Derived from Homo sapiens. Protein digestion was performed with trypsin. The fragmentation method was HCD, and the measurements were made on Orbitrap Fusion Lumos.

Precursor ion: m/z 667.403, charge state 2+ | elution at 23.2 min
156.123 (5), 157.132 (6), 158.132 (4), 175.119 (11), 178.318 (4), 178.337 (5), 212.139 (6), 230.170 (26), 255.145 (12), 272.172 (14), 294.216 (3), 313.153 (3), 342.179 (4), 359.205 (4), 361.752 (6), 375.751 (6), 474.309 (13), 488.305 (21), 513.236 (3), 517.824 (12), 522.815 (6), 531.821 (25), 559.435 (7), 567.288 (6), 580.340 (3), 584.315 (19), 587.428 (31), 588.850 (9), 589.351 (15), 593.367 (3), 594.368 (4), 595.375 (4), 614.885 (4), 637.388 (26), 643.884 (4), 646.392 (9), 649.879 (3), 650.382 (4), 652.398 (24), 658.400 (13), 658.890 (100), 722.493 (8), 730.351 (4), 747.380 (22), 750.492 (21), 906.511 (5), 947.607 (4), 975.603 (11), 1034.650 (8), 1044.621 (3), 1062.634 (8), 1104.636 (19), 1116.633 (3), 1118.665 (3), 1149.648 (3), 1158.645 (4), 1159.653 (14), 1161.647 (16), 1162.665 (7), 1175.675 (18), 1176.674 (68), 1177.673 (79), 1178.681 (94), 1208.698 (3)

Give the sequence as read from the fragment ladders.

At charge 2+, a precursor m/z of 667.403 gives a neutral mass of 1332.791 Da.

For the y series, read from the C-terminus and start from water plus a proton (19.018):
y1 175.119: +156.101 = R
y2 272.172: +97.053 = P
y3 359.205: +87.033 = S
y5 584.315: +225.110 = maybe P + Q; order not shown
y6 747.380: +163.065 = Y
How far from the last y ion to MH+? 586.42 = K(+229.16) with the terminal +229.16

Take a proton (1.007) as the start and read the b series from the N-terminus:
b1 587.428: +586.421 = K(+229.16) with the terminal +229.16
b2 750.492: +163.064 = Y
b4 975.603: +225.111 = maybe P + Q; order not shown
b5 1062.634: +87.031 = S
Going from the last b ion to the whole peptide (MH+ minus water): 253.15 = maybe P + R; order not shown

Reading, N- to C-terminus: (+229.16)-K(+229.16)Y<gap 225.111>SPR (unresolved stretches are given as masses).

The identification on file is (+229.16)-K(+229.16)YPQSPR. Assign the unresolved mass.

225.111: PQ, 225.111 by calculation
Peptide mass: 1332.792 Da (calculated).

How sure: high, 95%
Fragment assignments: 175.119 = y1 +R; 272.172 = y2 +P; 359.205 = y3 +S; 584.315 = y5 +PQ; 747.380 = y6 +Y; 587.428 = b1 +(+229.16)-K(+229.16); 750.492 = b2 +Y; 975.603 = b4 +PQ; 488.305 = b4++; 1062.634 = b5 +S; 531.821 = b5++; 255.145 = y2-NH3; 342.179 = y3-NH3; 567.288 = y5-NH3; 730.351 = y6-NH3; 1044.621 = b5-H2O; 522.815 = b5-H2O++; 559.435 = a1; 722.493 = a2; 947.607 = a4; 658.400 = precursor-H2O++; 658.890 = precursor-NH3++; 313.153 = int. PQS; 230.170 = whole tag